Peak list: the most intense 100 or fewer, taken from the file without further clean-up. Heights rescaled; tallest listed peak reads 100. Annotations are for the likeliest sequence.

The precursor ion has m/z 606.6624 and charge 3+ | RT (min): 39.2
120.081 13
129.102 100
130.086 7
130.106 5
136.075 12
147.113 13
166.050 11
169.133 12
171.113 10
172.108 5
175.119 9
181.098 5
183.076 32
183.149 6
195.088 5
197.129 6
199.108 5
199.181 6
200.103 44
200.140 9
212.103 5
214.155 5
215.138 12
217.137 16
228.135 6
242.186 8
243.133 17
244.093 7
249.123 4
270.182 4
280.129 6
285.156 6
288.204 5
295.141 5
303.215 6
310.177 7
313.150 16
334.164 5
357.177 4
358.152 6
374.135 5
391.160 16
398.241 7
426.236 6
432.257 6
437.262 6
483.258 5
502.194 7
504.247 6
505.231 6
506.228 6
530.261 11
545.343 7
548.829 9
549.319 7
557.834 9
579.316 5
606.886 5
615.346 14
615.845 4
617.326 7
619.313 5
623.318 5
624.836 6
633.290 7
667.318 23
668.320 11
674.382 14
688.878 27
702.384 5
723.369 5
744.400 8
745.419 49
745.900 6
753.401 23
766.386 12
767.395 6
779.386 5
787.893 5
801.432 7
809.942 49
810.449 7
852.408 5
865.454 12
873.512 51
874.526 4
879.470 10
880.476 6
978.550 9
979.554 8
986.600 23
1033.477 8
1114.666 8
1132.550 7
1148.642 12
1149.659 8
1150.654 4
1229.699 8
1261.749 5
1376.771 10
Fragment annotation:
147.113 → y(1)+ +K
303.215 → y(2)+ +R
432.257 → y(3)+ +E
545.343 → y(4)+ +I
674.382 → y(5)+ +E
745.419 → y(6)+ +A
873.512 → y(7)+ +K
437.262 → y(7)++
986.600 → y(8)+ +I
1114.666 → y(9)+ +Q
557.834 → y(9)++
1229.699 → y(10)+ +N[Deamidated]
615.346 → y(10)++
1376.771 → y(11)+ +F
688.878 → y(11)++
753.401 → y(12)++ +E
809.942 → y(13)++ +L
200.103 → b(2)+ +AQ
129.102 → y(1)-H2O+
130.086 → y(1)-NH3+
548.829 → y(9)-H2O++
549.319 → y(9)-NH3++
744.400 → y(12)-H2O++
801.432 → y(13)-NH3++
865.454 → y(14)-NH3++
183.076 → b(2)-NH3+
172.108 → a(2)+
200.140 → KA internal
215.138 → LE-CO internal
242.186 → IK internal
243.133 → LE internal
244.093 → N[Deamidated]Q internal
357.177 → N[Deamidated]QI internal
391.160 → FN[Deamidated]Q internal
504.247 → FN[Deamidated]QI internal
505.231 → LEFN[Deamidated] internal
120.081 → immonium F
130.106 → y(1)-H2O+ isotope
615.845 → y(10)++ isotope
810.449 → y(13)++ isotope
Possible identities: {"AQLEFN[Deamidated]QIKAEIERK": "98%"}
Share of listed intensity explained: 61%; Cleavages seen: 13 of 14

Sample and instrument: Source organism: Homo sapiens. Sample conditions: clinical group: histologically normal; time: fetal; material: heart; extract: basic reversed-phase peptide fractionation; method: basic reversed-phase fractionation, LTQ Orbitrap Elite; fraction: 15. Proteolysis: trypsin. Fragmentation was done with HCD.